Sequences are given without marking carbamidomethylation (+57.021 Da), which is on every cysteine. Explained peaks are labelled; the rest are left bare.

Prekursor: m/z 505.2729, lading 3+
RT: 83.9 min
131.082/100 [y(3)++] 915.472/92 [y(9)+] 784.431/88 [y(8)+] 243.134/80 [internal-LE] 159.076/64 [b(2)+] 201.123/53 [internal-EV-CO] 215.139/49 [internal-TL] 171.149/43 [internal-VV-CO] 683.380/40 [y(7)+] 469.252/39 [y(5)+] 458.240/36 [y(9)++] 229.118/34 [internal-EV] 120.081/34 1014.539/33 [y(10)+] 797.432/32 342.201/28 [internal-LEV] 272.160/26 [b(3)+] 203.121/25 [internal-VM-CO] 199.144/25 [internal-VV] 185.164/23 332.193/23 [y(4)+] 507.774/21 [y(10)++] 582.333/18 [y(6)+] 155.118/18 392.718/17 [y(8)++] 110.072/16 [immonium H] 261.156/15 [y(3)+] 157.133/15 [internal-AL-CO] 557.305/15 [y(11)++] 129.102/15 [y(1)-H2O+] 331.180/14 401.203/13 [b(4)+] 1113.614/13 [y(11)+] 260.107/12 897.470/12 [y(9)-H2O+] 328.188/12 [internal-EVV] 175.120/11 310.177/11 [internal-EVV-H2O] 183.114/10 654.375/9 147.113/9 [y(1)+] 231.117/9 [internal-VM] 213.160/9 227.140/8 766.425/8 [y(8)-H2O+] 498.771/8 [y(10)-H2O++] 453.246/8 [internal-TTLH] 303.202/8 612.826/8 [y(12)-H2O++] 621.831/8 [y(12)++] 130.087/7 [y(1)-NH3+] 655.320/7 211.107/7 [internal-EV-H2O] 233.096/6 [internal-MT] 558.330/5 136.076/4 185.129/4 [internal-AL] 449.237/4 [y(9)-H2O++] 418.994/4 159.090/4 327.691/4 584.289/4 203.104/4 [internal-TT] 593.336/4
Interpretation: SALEVVMTTLHAGGK [secure]
Elemental formula: C65H112N18O21S
Monoisotopic mass: 1512.7970 Da
Share of listed intensity explained: 84%
Bond coverage: 12 of 14
Source protein: DNA topoisomerase 4 subunit B (parE, A0ABX6EEW4)
Order taken from the database: S1-A2

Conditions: Organism: Methylocystis hydrogenophila. Sample conditions: strain: SC2; material: cells. The digest was prepared with trypsin. These spectra were measured on Q Exactive.